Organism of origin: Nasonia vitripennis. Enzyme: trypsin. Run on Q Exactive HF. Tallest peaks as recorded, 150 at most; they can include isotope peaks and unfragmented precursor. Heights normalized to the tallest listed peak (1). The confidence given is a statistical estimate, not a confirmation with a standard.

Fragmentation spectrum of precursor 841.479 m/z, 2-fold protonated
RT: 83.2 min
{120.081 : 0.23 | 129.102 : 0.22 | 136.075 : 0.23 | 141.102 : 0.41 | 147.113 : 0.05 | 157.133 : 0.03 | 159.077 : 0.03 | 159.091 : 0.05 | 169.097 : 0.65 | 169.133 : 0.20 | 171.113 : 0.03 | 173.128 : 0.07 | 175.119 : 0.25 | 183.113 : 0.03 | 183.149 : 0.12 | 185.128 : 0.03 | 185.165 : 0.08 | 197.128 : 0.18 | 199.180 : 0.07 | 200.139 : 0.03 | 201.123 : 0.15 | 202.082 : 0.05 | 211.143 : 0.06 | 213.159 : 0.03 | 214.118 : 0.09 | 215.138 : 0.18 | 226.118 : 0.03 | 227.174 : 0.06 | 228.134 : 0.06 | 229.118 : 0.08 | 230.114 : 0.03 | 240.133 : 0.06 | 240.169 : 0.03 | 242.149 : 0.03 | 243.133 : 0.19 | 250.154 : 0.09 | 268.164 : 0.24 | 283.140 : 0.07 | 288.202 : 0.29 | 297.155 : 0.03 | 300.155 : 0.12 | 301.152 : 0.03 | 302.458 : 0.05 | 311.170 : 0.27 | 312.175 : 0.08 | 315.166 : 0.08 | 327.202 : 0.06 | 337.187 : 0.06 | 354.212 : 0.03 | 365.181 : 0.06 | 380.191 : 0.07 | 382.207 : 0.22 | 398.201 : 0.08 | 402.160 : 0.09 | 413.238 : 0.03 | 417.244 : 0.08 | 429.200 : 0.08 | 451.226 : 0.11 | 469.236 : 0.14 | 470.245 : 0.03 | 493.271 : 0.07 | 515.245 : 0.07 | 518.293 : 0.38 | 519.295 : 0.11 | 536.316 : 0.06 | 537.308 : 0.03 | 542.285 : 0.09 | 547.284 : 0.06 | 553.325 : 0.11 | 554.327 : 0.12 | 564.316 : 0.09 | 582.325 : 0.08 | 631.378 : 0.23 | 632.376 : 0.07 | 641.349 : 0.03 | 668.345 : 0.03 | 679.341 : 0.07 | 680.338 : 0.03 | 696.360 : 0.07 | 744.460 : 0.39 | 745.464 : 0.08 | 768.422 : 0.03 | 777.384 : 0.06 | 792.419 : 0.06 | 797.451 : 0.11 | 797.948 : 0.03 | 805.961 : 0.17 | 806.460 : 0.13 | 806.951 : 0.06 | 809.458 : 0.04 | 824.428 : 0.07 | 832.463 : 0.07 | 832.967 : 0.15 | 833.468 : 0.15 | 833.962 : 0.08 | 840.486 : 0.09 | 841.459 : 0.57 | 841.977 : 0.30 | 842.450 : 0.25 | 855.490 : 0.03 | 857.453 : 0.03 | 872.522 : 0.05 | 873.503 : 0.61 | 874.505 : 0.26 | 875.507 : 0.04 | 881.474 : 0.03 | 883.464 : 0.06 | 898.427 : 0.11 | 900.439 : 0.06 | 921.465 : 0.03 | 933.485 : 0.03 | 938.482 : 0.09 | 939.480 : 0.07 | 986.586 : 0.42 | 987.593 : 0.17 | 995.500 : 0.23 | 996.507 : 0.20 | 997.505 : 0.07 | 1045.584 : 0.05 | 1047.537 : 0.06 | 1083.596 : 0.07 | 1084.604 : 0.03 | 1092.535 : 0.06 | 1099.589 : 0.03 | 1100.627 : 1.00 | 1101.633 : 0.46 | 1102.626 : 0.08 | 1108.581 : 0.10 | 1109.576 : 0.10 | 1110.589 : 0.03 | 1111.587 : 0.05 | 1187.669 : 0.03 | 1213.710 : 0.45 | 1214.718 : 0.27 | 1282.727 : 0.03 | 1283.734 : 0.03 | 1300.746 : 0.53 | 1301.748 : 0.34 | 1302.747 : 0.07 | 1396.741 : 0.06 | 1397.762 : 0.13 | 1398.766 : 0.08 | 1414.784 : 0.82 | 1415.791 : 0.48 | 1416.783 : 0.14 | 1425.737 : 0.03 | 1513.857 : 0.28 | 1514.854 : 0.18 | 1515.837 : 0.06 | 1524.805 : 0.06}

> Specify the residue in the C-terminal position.
R, arginine.

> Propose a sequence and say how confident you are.
APVNSLNLELITELR (99%)

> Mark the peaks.
141.102 -> a2; 169.097 -> b2; 169.133 -> internal PV-CO; 173.128 -> internal SL-CO; 175.119 -> y1; 183.113 -> internal SL-H2O; 197.128 -> internal PV; 199.180 -> internal LI-CO; 200.139 -> internal LN-CO; 201.123 -> internal SL; 202.082 -> internal NS; 214.118 -> internal VN; 215.138 -> internal IT; 227.174 -> internal LI; 228.134 -> internal LN; 240.169 -> a3; 243.133 -> internal LE; 250.154 -> b3-H2O; 268.164 -> b3; 283.140 -> internal VNS-H2O; 288.202 -> y2; 297.155 -> internal NSL-H2O; 301.152 -> internal VNS; 311.170 -> internal PVN; 312.175 -> internal PVN isotope; 315.166 -> internal NSL; 354.212 -> a4; 365.181 -> b4-NH3; 382.207 -> b4; 398.201 -> internal PVNS; 417.244 -> y3; 451.226 -> b5-H2O; 469.236 -> b5; 518.293 -> y4; 519.295 -> y4 isotope; 554.327 -> a6; 564.316 -> b6-H2O; 582.325 -> b6; 631.378 -> y5; 632.376 -> y5 isotope; 679.341 -> b7-NH3; 696.360 -> b7; 744.460 -> y6; 745.464 -> y6 isotope; 792.419 -> b8-NH3; 797.451 -> y14-NH3++; 797.948 -> y14-NH3++ isotope; 805.961 -> y14++; 806.460 -> y14++ isotope; 809.458 -> b8; 832.463 -> precursor-H2O++; 832.967 -> precursor-NH3++; 833.468 -> precursor-NH3++ isotope; 833.962 -> precursor-NH3++ 2nd isotope; 855.490 -> y7-H2O; 873.503 -> y7; 874.505 -> y7 isotope; 875.507 -> y7 2nd isotope; 921.465 -> b9-NH3; 938.482 -> b9; 939.480 -> b9 isotope; 986.586 -> y8; 987.593 -> y8 isotope; 1083.596 -> y9-NH3; 1084.604 -> y9-NH3 isotope; 1100.627 -> y9; 1101.633 -> y9 isotope; 1213.710 -> y10; 1214.718 -> y10 isotope; 1282.727 -> y11-H2O; 1283.734 -> y11-H2O isotope; 1300.746 -> y11; 1301.748 -> y11 isotope; 1302.747 -> y11 2nd isotope; 1397.762 -> y12-NH3; 1398.766 -> y12-NH3 isotope; 1414.784 -> y12; 1415.791 -> y12 isotope; 1416.783 -> y12 2nd isotope; 1513.857 -> y13; 1514.854 -> y13 isotope

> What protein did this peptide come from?
Enoyl-CoA delta isomerase 1, mitochondrial (A0A7M7Q8H0), residues 73 to 87 (shared; other genes: 1).

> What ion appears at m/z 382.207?
m/z 382.207 corresponds to b4, i.e. the first 4 residues (APVN), charge 1+.